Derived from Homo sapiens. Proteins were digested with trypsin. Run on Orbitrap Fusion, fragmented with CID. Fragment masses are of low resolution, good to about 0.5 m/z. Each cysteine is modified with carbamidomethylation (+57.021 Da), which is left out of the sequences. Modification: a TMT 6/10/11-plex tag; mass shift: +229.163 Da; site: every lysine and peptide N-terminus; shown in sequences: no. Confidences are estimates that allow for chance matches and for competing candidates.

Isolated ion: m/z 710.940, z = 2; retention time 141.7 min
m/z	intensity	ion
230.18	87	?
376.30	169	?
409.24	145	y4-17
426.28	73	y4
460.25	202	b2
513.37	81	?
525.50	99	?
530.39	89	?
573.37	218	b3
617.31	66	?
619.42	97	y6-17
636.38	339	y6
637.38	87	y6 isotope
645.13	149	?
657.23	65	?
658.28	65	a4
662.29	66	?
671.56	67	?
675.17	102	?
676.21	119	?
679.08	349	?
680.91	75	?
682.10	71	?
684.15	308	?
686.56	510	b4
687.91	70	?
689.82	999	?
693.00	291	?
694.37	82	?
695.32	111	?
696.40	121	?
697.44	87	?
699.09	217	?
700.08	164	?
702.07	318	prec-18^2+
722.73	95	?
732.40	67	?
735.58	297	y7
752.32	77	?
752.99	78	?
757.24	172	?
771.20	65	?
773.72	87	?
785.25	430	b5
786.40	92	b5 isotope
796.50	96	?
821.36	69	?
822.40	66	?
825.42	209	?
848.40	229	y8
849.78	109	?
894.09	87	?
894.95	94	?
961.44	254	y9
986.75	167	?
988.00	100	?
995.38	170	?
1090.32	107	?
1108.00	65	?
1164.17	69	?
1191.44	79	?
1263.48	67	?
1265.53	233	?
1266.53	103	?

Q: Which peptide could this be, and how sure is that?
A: TELLVPLPGPR
P(correct): 0.99

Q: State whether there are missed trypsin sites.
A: No missed cleavages.